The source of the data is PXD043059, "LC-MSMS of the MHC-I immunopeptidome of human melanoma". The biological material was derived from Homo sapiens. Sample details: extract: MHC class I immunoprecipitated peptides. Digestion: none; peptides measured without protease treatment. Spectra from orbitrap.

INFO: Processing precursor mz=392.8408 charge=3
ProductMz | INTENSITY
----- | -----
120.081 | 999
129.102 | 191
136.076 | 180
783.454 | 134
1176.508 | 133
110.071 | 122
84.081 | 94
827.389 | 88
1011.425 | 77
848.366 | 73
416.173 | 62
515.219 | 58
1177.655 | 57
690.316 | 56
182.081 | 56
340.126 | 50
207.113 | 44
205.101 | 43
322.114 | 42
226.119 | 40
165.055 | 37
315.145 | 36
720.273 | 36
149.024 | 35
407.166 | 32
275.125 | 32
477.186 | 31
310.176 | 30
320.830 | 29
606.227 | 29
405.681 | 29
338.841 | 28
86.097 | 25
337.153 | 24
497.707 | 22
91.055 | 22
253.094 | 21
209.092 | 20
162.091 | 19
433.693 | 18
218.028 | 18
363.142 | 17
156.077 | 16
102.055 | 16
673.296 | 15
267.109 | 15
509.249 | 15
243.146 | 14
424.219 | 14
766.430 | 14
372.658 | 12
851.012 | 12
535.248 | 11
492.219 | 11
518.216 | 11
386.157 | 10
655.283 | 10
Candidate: FSDHHENKY
Estimated confidence: confident, 99%
Mods: none; Mass error: +0.8 ppm; Backbone bonds with an ion: 6 of 8; From protein: Short transient receptor potential channel 4-associated protein (TRPC4AP, Q8TEL6); Precursor neutral mass: 1175.501 Da
Fragment ions:
* 120.081 = Imm-F
* 136.076 = Imm-Y
* 1176.508 = p
* 110.071 = Imm-H
* 84.081 = Imm-K-NH3
* 827.389 = y6
* 1011.425 = y8-H2O
* 515.219 = y8^2
* 690.316 = y5
* 182.081 = y1
* 340.126 = internal-SDH
* 207.113 = a2
* 322.114 = internal-SDH-H2O
* 275.125 = internal-HH
* 477.186 = internal-SDHH
* 310.176 = y2
* 405.681 = y6-NH3^2
* 337.153 = y5-NH3^2
* 253.094 = internal-DH
* 102.055 = Imm-E
* 673.296 = y5-NH3
* 267.109 = internal-HE
* 509.249 = internal-HENK
* 243.146 = internal-NK
* 424.219 = y3
* 535.248 = y4-H2O